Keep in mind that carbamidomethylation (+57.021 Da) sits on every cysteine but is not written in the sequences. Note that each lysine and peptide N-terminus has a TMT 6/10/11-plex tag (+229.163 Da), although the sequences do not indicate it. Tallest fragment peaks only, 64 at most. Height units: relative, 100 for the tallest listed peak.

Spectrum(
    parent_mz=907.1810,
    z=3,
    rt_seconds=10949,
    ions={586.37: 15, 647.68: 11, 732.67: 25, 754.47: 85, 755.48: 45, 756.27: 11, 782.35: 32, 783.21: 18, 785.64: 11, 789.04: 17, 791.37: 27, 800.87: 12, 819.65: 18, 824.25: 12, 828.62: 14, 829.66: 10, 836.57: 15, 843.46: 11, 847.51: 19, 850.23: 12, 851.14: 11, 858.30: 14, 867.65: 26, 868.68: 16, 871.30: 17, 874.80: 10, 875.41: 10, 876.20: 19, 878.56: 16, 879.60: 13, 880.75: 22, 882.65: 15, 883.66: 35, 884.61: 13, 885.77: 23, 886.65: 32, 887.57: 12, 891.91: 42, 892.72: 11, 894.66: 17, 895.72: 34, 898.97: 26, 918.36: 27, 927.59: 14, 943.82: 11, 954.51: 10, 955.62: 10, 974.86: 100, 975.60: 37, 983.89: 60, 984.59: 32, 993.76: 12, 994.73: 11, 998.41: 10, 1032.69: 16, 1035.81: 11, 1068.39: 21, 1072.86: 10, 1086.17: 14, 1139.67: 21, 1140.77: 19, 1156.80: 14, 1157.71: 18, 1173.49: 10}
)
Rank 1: CQNIQALVHSTVGQSLPAPLK
Assignment confidence: fairly high
Modifications: only the fixed ones; Explained intensity: 28%; Bond coverage: 7 of 20; From protein: Glucokinase regulatory protein (Gckr, Q07071); Location: 430-450; Organism: Rattus norvegicus; Precursor neutral mass: 2718.521 Da
Peak labels: 586.37 y3, 754.47 y5, 867.65 y6, 954.51 y7, 1139.67 y9, 782.35 y13^2, 819.65 b13^2, 883.66 b14^2, 983.89 b16^2, 755.48 y5 iso1, 868.68 y6 iso1, 1140.77 y9 iso1

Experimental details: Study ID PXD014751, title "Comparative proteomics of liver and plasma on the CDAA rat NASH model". Taxonomy: Rattus norvegicus. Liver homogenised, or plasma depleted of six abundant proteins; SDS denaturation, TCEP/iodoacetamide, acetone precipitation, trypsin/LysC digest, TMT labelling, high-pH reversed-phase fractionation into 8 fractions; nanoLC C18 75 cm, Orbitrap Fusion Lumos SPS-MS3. The peptides result from digestion with trypsin. MS/MS on Orbitrap Fusion Lumos, fragmentation by CID. The fragment scans are low resolution (about ±0.5 m/z).